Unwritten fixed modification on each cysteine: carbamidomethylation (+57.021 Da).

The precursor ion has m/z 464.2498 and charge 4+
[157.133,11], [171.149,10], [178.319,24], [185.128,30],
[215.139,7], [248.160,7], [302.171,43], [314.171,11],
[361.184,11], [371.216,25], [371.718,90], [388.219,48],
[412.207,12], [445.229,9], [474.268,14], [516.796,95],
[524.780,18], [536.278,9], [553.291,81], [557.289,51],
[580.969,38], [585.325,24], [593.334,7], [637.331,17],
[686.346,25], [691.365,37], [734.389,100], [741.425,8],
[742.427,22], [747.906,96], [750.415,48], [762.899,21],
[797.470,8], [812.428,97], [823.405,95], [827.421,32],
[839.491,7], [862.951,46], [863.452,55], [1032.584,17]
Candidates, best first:
1. IAEGNPSHKPGLYIETK | firm, 99%
PTMs: none
Theoretical neutral mass: 1852.9683 Da
Matched intensity: 82%
Bond coverage: 13 of 16
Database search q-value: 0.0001
Ions assigned:
[157.133,11] (a2), [171.149,10] (?), [178.319,24] (?), [185.128,30] (b2),
[215.139,7] (?), [248.160,7] (y2), [302.171,43] (?), [314.171,11] (b3),
[361.184,11] (z3), [371.216,25] (?), [371.718,90] (?), [388.219,48] (c4),
[412.207,12] (c8 2+), [445.229,9] (?), [474.268,14] (z4), [516.796,95] (z9 2+),
[524.780,18] (c10 2+), [536.278,9] (b15 3+), [553.291,81] (c11 2+), [557.289,51] (y15 3+),
[580.969,38] (y16 3+), [585.325,24] (z10 2+), [593.334,7] (y10 2+), [637.331,17] (z5),
[686.346,25] (c7), [691.365,37] (c13 2+), [734.389,100] (z13 2+), [741.425,8] (?),
[742.427,22] (?), [747.906,96] (c14 2+), [750.415,48] (z6), [762.899,21] (z14 2+),
[797.470,8] (?), [812.428,97] (c15 2+), [823.405,95] (c8), [827.421,32] (z15 2+),
[839.491,7] (?), [862.951,46] (c16 2+), [863.452,55] (c16 2+ isotope), [1032.584,17] (z9)

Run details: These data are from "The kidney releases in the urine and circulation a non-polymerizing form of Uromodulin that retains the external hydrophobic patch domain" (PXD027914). Recorded for this sample: organism: Homo sapiens; method: Orbitrap Fusion Lumos, trypsin digest, EThcD. The digestion used trypsin. Note that fragmentation was by EThcD.